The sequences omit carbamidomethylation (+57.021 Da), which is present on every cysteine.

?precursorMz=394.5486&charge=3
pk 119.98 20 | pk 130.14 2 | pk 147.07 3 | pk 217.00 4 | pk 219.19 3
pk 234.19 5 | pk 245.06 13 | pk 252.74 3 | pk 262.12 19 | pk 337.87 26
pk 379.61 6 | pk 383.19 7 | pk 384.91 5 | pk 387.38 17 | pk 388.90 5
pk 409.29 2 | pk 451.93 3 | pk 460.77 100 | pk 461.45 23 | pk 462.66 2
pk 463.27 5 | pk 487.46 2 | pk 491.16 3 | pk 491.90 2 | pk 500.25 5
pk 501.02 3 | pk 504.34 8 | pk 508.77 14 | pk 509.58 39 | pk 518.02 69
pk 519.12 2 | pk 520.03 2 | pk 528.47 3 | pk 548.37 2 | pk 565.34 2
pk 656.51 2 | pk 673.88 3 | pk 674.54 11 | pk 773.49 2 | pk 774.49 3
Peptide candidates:
  FNFVGLNKDK, confident, 99%
Modifications: none | Calculated monoisotopic mass: 1180.6241 Da | Error: -0.1 ppm | Matched intensity: 71% | Backbone bonds with an ion: 6 of 9 | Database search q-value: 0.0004 | From protein: Cellulosome-anchoring protein (ancA_4, A0A136WF80) | Species: Anaerotignum neopropionicum | Order taken from the database: N2-F3, N7-D9
Peak annotations:
pk 119.98 20 [imm F] | pk 130.14 2 [y1-NH3] | pk 147.07 3 [y1] | pk 217.00 4 [unassigned] | pk 219.19 3 [unassigned]
pk 234.19 5 [a2] | pk 245.06 13 [b2-NH3 or y2-NH3] | pk 252.74 3 [unassigned] | pk 262.12 19 [y2 or b2] | pk 337.87 26 [y6^2+]
pk 379.61 6 [unassigned] | pk 383.19 7 [unassigned] | pk 384.91 5 [unassigned] | pk 387.38 17 [y7^2+] | pk 388.90 5 [unassigned]
pk 409.29 2 [b3] | pk 451.93 3 [unassigned] | pk 460.77 100 [y8^2+ or b8^2+] | pk 461.45 23 [unassigned] | pk 462.66 2 [unassigned]
pk 463.27 5 [unassigned] | pk 487.46 2 [unassigned] | pk 491.16 3 [b4-NH3] | pk 491.90 2 [unassigned] | pk 500.25 5 [unassigned]
pk 501.02 3 [unassigned] | pk 504.34 8 [y4] | pk 508.77 14 [y9-H2O^2+] | pk 509.58 39 [unassigned] | pk 518.02 69 [y9^2+]
pk 519.12 2 [unassigned] | pk 520.03 2 [unassigned] | pk 528.47 3 [unassigned] | pk 548.37 2 [unassigned] | pk 565.34 2 [b5]
pk 656.51 2 [unassigned] | pk 673.88 3 [unassigned] | pk 674.54 11 [y6] | pk 773.49 2 [y7] | pk 774.49 3 [b7-H2O]

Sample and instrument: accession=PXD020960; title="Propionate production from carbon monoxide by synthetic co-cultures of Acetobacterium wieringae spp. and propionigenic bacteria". The study's record names Acetobacterium wieringae and Anaerotignum neopropionicum DSM 3847. The peptides come from proteins digested with trypsin. Tandem mass spectra were obtained on LTQ Orbitrap by means of CID fragmentation. Fragment tolerance: 0.5 m/z.